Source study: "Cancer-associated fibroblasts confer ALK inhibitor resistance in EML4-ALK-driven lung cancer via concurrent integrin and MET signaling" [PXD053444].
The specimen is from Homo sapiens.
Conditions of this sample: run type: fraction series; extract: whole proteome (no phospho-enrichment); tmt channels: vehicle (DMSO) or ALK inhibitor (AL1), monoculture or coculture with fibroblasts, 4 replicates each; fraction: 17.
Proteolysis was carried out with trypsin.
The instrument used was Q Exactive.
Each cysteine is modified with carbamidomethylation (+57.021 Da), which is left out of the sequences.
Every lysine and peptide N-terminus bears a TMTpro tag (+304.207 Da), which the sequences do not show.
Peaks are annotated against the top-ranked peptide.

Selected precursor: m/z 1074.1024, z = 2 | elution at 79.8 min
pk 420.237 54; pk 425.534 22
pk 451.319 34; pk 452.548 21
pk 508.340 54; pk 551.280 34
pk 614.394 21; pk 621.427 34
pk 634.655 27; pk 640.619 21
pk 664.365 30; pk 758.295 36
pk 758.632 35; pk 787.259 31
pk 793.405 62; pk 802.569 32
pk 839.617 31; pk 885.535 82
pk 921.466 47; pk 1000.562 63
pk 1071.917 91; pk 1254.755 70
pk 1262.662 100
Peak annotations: y1 (451.319); y2 (508.340); y3 (621.427); y5 (885.535); y6 (1000.562); b1 (420.237); b2 (551.280); b3 (664.365); b4 (793.405); b6 (921.466); b9 (1262.662)
First choice: DMLEAGILDTYLGK
Probability: 99%
Mods: only the fixed ones
Elemental formula: C84[13C]14H161N17[15N]4O29S
Monoisotopic mass: 2146.1841 Da
Bonds covered: 10 of 13
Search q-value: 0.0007
Protein match: T-complex protein 1 subunit theta (CCT8, P50990)
Position in protein: 491-504
Taxon: Homo sapiens
Residues the ladder does not order: A5-G6, T10-Y11